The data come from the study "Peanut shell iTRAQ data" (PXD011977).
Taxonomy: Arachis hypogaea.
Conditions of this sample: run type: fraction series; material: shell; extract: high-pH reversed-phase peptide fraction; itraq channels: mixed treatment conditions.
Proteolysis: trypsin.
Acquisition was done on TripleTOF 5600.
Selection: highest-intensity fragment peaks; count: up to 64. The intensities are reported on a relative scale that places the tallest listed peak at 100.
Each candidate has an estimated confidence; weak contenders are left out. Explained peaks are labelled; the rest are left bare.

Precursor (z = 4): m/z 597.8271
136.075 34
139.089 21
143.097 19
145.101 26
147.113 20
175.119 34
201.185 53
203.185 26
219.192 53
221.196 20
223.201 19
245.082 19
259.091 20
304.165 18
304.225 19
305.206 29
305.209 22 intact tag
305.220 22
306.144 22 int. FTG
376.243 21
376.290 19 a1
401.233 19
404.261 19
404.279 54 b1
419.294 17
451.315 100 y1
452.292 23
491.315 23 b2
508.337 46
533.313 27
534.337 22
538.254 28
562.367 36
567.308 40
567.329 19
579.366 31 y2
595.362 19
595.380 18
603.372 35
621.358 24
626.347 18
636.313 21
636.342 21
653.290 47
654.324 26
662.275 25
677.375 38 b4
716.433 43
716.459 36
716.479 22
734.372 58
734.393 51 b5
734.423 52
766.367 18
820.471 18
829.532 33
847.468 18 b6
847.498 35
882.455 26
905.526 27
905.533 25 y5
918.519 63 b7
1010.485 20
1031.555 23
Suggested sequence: (itraq8)-VSADGIAIFTGFPTQQK(itraq8)
Reliability: almost certain, 99%
Runners-up: none found
Modifications: an iTRAQ 8-plex tag on the N-terminus and an iTRAQ 8-plex tag on K17 | Monoisotopic mass: 2387.3310 Da | Neutral mass: 2387.279 Da | Order not shown by the fragments: A3-D4, I8-F12, P13-Q15